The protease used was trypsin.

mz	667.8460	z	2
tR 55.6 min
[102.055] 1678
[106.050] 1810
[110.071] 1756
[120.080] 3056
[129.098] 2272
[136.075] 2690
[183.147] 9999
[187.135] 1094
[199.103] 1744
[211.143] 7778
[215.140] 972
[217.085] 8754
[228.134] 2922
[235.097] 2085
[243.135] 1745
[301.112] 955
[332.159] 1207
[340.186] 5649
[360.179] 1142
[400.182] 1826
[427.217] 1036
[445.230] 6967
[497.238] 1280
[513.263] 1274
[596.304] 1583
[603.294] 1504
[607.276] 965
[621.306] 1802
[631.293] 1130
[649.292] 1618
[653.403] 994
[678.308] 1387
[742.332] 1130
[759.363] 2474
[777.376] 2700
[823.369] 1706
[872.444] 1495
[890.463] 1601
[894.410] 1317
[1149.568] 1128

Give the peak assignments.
{"y1+ +S": 106.050, "y2+ +E": 235.097, "y4+ +PI": 445.230, "b5+": 607.276, "b6+ +A": 678.308, "b7+ +V": 777.376, "b8+ +I": 890.463, "y2-H2O+": 217.085, "y4-H2O+": 427.217, "b7-H2O+": 759.363, "b8-H2O+": 872.444, "internal-NDA": 301.112, "internal-PIE": 340.186, "internal-NDAV": 400.182, "E immonium": 102.055, "Y immonium": 136.075}

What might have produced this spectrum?
* YTLNDAVIPIES (0.99)

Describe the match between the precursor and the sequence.
Calculation gives m/z 667.8456, hence an error of +0.7 ppm.

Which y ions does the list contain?
y1, y2 and y4.

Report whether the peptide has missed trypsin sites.
None present.

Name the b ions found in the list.
b5, b6, b7 and b8.